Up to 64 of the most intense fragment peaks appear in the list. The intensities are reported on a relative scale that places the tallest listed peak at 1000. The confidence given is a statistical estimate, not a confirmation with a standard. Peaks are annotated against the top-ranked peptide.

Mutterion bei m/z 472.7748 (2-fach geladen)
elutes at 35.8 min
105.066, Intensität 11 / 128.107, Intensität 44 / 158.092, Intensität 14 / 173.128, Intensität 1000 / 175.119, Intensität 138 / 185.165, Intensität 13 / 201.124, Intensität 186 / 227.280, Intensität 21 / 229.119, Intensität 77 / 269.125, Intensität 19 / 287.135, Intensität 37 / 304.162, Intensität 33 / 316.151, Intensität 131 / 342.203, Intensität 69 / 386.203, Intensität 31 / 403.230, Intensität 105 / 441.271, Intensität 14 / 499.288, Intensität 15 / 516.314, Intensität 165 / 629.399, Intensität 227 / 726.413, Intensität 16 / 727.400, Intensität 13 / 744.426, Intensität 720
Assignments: 158.092 [y1-NH3+]; 173.128 [a2+]; 175.119 [y1+]; 201.124 [b2+]; 229.119 [int(ID)]; 287.135 [y2-NH3+]; 304.162 [y2+]; 316.151 [b3+]; 342.203 [int(IDL)]; 386.203 [y3-NH3+]; 403.230 [y3+]; 441.271 [int(DLLV)]; 499.288 [y4-NH3+]; 516.314 [y4+]; 629.399 [y5+]; 726.413 [y6-H2O+]; 727.400 [y6-NH3+]; 744.426 [y6+]
Best match: SIDLLVER
Match confidence: near certain
Modified residues: none | Calculated monoisotopic mass: 943.5338 Da | Mass error: +1.3 ppm | Explained intensity: 96% | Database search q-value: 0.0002 | Neutral mass: 943.535 Da | Cleavage: one end was not made by the enzyme | Residues whose order the peaks leave open: S1-I2

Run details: Digestion of the proteins employed trypsin. Fragmentation technique: HCD.